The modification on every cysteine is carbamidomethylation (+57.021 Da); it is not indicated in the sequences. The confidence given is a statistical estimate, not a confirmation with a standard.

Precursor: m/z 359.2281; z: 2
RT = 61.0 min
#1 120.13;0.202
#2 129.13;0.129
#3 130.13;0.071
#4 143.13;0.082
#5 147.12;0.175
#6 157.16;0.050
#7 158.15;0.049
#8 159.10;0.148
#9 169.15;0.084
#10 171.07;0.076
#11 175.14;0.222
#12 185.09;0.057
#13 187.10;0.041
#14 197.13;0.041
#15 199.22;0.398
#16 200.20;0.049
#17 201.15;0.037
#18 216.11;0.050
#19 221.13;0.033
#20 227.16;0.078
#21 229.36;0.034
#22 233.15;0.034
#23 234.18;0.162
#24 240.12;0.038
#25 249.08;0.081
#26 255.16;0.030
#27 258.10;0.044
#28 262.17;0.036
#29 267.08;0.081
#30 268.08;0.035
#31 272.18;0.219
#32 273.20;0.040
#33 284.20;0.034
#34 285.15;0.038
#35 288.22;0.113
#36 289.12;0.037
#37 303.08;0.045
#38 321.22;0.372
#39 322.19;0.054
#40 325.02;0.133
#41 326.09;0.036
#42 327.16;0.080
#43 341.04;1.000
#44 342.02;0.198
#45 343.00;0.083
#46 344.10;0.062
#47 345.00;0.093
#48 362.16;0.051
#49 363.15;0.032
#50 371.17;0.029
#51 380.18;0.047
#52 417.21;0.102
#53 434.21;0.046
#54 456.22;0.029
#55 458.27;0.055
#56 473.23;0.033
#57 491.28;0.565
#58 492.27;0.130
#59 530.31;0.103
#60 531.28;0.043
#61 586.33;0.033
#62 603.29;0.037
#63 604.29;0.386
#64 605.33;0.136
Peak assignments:
147.12 y1
234.18 y2
321.22 y3
434.21 y4
491.28 y5
604.29 y6
227.16 b2
284.20 b3
129.13 y1-H2O
216.11 y2-H2O
417.21 y4-NH3
473.23 y5-H2O
586.33 y6-H2O
199.22 a2
492.27 y5 M+1
605.33 y6 M+1
First choice: ILGISSK
Confidence in the match: very strong
Chemical formula: C32H60N8O10; Calculated mass: 716.4432 Da; Error: -2.2 ppm; Bonds covered: 6 of 6; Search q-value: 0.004; Observed mass: 716.442 Da; Order not shown by the fragments: none

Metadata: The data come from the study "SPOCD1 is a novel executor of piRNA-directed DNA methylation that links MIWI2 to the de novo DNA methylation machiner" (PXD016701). This sample is of Mus musculus origin. Sample details: material: foetal testis; time: embryonic day 16.5; genotype: Spocd1 HA-tagged (Spocd1HA/+); treatment: benzonase; extract: anti-HA immunoprecipitation. The proteins had been digested by trypsin. MS instrument: Orbitrap Fusion Lumos | fragmentation: HCD. The fragment scans are low resolution (about ±0.5 m/z).